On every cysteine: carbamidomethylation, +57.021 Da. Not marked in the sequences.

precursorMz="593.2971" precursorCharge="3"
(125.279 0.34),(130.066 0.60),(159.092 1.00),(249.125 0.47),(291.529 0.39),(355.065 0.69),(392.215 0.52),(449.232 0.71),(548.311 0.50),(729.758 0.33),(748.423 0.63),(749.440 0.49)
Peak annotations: 159.092 is Imm-W; 249.125 is a2; 392.215 is y4; 449.232 is y5; 548.311 is y6; 748.423 is y8
Best match: FENDPAIGWSLVGSGTK
How sure: very likely
Also possible: nothing close
Mods: none
Formula: C80H120N20O26
Theoretical neutral mass: 1776.8683 Da
Error: +0.7 ppm
Bonds covered: 4 of 16

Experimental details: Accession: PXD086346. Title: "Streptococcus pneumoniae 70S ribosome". Organism(s): Streptococcus pneumoniae TIGR4. Sample details: strain: TIGR4; material: purified 70S ribosome; genotype: wild type; extract: in-gel trypsin digest, three gel slices. Proteins were subjected to digestion with trypsin. Spectra from Q Exactive HF.